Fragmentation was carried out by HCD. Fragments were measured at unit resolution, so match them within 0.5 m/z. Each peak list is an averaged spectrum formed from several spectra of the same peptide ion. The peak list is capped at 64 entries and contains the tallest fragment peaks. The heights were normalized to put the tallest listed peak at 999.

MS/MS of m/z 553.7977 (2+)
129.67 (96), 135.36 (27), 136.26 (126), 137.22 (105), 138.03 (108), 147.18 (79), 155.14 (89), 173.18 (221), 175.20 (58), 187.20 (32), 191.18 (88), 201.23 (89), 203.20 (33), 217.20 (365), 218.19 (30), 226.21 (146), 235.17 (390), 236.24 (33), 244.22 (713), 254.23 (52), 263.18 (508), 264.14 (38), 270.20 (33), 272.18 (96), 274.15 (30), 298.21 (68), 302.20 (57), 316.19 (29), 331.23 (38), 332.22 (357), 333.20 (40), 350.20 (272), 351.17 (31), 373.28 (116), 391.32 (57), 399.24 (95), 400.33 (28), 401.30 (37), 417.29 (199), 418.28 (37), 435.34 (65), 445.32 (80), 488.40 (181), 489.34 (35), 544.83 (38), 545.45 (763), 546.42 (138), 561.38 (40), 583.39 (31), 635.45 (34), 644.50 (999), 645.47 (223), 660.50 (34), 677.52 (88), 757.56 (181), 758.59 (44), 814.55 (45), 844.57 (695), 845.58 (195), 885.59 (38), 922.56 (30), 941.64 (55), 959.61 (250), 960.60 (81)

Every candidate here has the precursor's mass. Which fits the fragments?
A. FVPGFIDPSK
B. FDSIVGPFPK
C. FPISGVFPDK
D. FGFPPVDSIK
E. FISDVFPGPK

B, namely FDSIVGPFPK. Matched ions (b and y): 5 for A, 11 for B, 6 for C, 6 for D and 6 for E.

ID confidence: confident
Annotated peaks:
147.18: y1
226.21: y2-18
235.17: a2
244.22: y2
263.18: b2
332.22: b3-18
350.20: b3
351.17: b3 M+1
373.28: y3-18
391.32: y3
435.34: a4
445.32: b4-18
488.40: y4
489.34: y4 M+1
544.83: prec-18^2
644.50: y6
645.47: y6 M+1
757.56: y7
758.59: y7 M+1
844.57: y8
845.58: y8 M+1
941.64: y9-18
959.61: y9
960.60: b9